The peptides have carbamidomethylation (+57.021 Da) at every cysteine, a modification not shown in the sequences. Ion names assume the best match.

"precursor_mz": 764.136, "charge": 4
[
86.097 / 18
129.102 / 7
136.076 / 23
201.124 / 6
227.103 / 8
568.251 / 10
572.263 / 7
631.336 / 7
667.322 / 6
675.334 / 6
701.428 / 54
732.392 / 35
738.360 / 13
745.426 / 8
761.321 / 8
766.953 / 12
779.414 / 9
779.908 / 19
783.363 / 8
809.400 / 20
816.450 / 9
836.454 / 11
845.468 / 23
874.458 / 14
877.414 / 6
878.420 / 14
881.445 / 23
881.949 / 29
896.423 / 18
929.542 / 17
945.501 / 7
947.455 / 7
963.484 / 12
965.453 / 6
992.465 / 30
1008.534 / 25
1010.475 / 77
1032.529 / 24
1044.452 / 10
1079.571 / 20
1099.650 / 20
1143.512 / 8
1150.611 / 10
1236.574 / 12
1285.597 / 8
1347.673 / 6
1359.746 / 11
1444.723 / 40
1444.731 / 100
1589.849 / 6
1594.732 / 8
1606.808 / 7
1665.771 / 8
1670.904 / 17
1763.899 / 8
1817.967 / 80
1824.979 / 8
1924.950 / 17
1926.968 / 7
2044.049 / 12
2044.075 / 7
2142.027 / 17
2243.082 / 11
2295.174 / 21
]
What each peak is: 1444.731 [y13]; 1817.967 [y16]; 1010.475 [b10]; 992.465 [b10-H2O]; 1032.529 [y9]; 809.400 [b8]; 1079.571 [y19++]; 896.423 [b9]; 86.097 [immonium L/I]; 1670.904 [y15]; 878.420 [b9-H2O]; 874.458 [y7]; 738.360 [b7]; 1236.574 [b12]; 2044.049 [y18]; 568.251 [b5]; 779.414 [y14++]; 745.426 [y6]; 227.103 [int PE]; 129.102 [y1-H2O]; 945.501 [y8]; 201.124 [a2]; 667.322 [b6]; 1347.673 [y12]
Peptide call: DIAMHVAASNPEFLLPSEVSAEAIEREK, 99%
Modified residues: none | Formula: C133H213N35O45S | Theoretical neutral mass: 3052.5176 Da | Intensity explained: 48% | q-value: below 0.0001 | From protein: Elongation factor Ts (tsf, A0A2N1EA89) | Protein's organism: Pseudomonas fluorescens | Residues whose order the peaks leave open: D1-H5, P11-E12, S17-V19, A23-K28
Looks chimeric with: GDKGMNASPEGVAAYLTENAGKL (3+), giving 732.392 [y7]; 761.321 [b8]; 845.468 [y8]; 1008.534 [y9]; 1143.512 [b12]; 1150.611 [y11]

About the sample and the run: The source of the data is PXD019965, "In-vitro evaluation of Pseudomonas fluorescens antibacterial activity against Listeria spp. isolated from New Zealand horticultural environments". Taxon: Pseudomonas fluorescens. The sample: material: cells; medium: BHI broth; time: 24 h growth; extract: whole-cell lysate, tryptic digest. Protease: trypsin. The spectra were recorded on TripleTOF 6600.